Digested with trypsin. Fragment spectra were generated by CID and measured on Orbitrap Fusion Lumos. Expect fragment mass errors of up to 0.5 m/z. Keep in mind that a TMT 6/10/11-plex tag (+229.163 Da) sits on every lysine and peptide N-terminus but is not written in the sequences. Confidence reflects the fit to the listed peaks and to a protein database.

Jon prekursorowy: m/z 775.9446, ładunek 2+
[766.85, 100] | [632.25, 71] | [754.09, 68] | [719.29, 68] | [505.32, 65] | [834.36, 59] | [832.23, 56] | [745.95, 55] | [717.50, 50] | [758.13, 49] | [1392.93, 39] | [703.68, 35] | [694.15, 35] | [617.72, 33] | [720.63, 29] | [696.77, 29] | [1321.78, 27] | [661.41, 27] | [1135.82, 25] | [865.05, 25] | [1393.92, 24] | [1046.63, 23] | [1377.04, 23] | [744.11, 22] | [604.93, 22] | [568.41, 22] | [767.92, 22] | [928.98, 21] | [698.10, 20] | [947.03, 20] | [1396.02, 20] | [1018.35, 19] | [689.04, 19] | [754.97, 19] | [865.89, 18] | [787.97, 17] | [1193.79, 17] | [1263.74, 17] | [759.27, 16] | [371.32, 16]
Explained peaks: y4 = 717.50, y8 = 1193.79, b4 = 719.29, b5 = 834.36, y2 or b2 = 505.32, y7 or b7 = 1046.63, precursor-H2O^2 = 766.85
Likeliest peptide: QFVDDLVEK
Posterior probability: 98%
Runners-up: none in contention
Precursor error: -0.7 ppm | Cleavages seen: 3 of 8 | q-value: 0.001